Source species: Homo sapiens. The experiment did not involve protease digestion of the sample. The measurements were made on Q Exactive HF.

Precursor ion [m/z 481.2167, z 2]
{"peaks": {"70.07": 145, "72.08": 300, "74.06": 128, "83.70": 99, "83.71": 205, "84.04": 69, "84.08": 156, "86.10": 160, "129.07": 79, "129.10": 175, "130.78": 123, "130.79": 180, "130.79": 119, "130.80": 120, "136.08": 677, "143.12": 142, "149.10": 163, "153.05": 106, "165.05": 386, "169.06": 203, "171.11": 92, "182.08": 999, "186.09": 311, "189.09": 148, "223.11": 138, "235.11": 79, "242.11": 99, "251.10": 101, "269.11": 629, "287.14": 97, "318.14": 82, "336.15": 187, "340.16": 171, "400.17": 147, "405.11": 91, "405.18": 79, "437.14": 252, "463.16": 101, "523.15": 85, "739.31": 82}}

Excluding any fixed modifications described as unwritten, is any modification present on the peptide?
No, there is none to report.

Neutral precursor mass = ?
960.419 Da, i.e. (m/z − 1.00728) × 2.

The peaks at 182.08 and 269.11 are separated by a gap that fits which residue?
The observed gap, 87.03, agrees with the residue mass of serine (S), 87.03.

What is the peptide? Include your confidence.
GQTAYATSY, high, 99%

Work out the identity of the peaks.
74.06: T immonium; 84.04: Q-NH3 immonium; 136.08: Y immonium; 169.06: b2-NH3; 182.08: y1; 186.09: b2; 189.09: int TS; 235.11: int AY; 251.10: y2-H2O; 269.11: y2; 287.14: b3; 318.14: int TAY-H2O; 336.15: int TAY; 340.16: b4-H2O

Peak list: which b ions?
b2 and b3.

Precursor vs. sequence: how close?
The calculated m/z equals 481.2167; accordingly, the error equals 0.0 ppm.